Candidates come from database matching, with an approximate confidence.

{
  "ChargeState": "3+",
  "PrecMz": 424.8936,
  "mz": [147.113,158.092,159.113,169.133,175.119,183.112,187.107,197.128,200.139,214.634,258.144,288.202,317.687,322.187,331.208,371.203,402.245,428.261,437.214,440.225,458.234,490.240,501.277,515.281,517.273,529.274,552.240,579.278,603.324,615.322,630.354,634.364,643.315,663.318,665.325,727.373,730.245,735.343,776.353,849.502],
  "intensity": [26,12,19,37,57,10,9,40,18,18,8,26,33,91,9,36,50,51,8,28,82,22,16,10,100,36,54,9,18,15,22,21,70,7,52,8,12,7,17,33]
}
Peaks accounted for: y_1 +R (175.119), y_2 +I (288.202), y_3 +N (402.245), y_4 +N(deam) (517.273), y_5 +L (630.354), b_3 +RVD (371.203), b_4 +S (458.234), b_5 +A (529.274), b_6 +N (643.315), y_1-NH3 (158.092), y_6-NH3 (727.373), b_4-H2O (440.225), a_5 (501.277), a_6 (615.322)
Likeliest peptide: RVDSANLN(deam)NIR - 85%
Modified residues: deamidation on N8
Chemical formula: C51H89N19O19
Calculated monoisotopic mass: 1271.6582 Da
Bonds covered: 8 of 10
Organism: Caenorhabditis elegans
Precursor neutral mass: 1271.659 Da
Residues whose order the peaks leave open: R1-D3

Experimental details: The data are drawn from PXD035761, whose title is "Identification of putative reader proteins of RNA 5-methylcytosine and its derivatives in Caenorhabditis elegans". Species sampled: Caenorhabditis elegans. Recorded for this sample: material: whole worm lysate, RNA bait pulldown; time: gravid adult; medium: NGM plates with E. coli HB101. Protein digestion was performed with trypsin. MS used: Q Exactive. Fragment peaks have been charge-reduced to 1+ wherever their charge could be determined.